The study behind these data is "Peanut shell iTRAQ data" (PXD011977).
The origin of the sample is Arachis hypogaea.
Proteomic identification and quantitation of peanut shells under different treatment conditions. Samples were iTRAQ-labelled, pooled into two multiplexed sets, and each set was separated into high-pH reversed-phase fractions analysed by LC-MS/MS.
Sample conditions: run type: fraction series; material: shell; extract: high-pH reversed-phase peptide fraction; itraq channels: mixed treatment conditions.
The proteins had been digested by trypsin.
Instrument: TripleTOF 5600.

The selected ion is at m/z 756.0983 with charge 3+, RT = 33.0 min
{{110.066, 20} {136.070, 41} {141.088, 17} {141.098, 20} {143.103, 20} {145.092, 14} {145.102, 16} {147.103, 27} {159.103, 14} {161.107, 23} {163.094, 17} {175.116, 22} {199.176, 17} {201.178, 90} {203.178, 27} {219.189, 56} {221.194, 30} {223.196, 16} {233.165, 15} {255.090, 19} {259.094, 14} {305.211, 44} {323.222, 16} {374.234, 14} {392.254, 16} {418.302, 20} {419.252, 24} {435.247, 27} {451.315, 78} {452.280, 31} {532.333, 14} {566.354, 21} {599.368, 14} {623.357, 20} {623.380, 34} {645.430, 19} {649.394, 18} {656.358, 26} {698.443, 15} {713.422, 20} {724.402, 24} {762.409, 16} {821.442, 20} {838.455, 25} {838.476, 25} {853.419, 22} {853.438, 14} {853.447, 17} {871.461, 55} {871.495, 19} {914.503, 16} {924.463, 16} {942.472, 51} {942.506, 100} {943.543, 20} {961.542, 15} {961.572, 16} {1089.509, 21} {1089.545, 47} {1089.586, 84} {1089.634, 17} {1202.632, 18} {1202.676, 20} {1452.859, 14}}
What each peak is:
305.211 whole tag
451.315 y1
566.354 y2
623.357 y3
656.358 b3
724.402 y4
821.442 y5-NH3
838.455 y5
853.438 b6-H2O
871.461 b6
924.463 b7-H2O
942.472 b7
1089.545 b8
1202.632 b9
1452.859 y11
Best match: [+304.2054]-STYGTGAFILLNTGDK[+304.2054]
P(correct): 0.99
Modifications: an iTRAQ 8-plex tag on the N-terminus and an iTRAQ 8-plex tag on K16
Chemical formula: C88[13C]14H164N24[15N]2O31
Monoisotopic mass: 2265.2466 Da
Matched intensity: 28%
Backbone bonds with an ion: 11 of 15
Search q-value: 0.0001
Observed mass: 2265.273 Da
Residues the ladder does not order: S1-Y3, G4-T5